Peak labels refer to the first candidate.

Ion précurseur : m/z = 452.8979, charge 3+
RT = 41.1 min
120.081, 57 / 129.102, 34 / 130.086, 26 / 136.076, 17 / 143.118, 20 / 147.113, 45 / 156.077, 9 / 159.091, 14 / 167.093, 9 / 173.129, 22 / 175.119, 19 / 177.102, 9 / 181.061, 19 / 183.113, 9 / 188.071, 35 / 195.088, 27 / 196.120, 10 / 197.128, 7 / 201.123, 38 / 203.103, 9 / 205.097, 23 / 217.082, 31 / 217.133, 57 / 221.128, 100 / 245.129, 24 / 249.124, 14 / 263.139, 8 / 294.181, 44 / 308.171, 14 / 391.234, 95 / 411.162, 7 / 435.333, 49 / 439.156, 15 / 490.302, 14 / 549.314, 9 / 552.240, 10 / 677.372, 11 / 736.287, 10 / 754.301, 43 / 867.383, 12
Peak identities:
mz,ion
147.113,y1 +K
294.181,y2 +F
391.234,y3 +P
196.120,y3++
490.302,y4 +V
439.156,b4
552.240,b5 +L
754.301,b7 +SD
867.383,b8 +I
129.102,y1-H2O
130.086,y1-NH3
736.287,b7-H2O
217.082,a2
411.162,a4
167.093,GH-CO internal
173.129,LS-CO internal
183.113,LS-H2O internal
195.088,GH internal
197.128,VP internal
201.123,LS internal
217.133,PF-CO internal
245.129,PF internal
308.171,GHL internal
120.081,Imm-F
Likeliest peptide: DEGHLSDIVPFK
Chance of being right: 0.99
Modified residues: none
Formula: C61H93N15O20
Calculated monoisotopic mass: 1355.6721 Da
Precursor error: -0.2 ppm
Backbone bonds with an ion: 7 of 11
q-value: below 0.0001
From protein: Trifunctional enzyme subunit beta, mitochondrial (Hadhb, Q99JY0)
Residues: 258-269
Organism: Mus musculus
Neutral mass: 1355.672 Da

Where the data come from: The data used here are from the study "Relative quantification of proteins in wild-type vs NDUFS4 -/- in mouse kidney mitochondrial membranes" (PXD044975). The sample was prepared from Mus musculus. Sample details: material: kidney mitochondrial membranes; genotype: Ndufs4 knockout (-/-); health: Leigh syndrome model; time: age 4-5 weeks. Cleavage enzyme: trypsin. The spectra come from Q Exactive HF, and fragmentation was by HCD.